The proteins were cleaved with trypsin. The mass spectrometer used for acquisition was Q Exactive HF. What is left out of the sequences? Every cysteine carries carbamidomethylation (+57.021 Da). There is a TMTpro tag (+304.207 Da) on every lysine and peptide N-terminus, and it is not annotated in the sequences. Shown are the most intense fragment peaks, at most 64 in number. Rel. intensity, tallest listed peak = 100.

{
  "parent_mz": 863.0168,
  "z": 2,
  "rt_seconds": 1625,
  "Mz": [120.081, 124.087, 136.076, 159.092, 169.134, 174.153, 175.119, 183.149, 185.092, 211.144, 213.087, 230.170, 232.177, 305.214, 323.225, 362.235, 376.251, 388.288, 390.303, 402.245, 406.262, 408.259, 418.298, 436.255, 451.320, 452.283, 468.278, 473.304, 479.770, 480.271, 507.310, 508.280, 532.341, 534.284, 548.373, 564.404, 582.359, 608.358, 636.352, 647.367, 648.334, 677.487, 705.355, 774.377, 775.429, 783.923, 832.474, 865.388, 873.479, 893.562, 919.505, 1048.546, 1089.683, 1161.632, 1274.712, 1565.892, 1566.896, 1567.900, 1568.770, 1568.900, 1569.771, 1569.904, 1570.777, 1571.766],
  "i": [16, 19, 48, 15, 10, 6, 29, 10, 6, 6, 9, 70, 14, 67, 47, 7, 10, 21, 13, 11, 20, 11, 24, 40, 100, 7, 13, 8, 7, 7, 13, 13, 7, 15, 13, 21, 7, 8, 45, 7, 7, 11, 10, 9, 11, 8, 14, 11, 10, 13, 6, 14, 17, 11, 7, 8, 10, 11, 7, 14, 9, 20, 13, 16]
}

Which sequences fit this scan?
TTEPVSELLK
How sure: very high, 99%
Runners-up: none in contention

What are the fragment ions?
{"305.214": "cleaved tag", "406.262": "b1", "451.320": "y1", "507.310": "b2", "564.404": "y2", "608.358": "a3", "636.352": "b3", "677.487": "y3", "832.474": "b5", "893.562": "y5", "919.505": "b6", "1048.546": "b7", "1089.683": "y7", "1161.632": "b8", "1274.712": "b9"}

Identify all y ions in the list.
y1, y2, y3, y5 and y7.

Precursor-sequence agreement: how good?
Calc. m/z 863.0181, error -1.5 ppm.

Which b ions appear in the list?
b1, b2, b3, b5, b6, b7, b8 and b9.

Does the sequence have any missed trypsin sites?
There are none.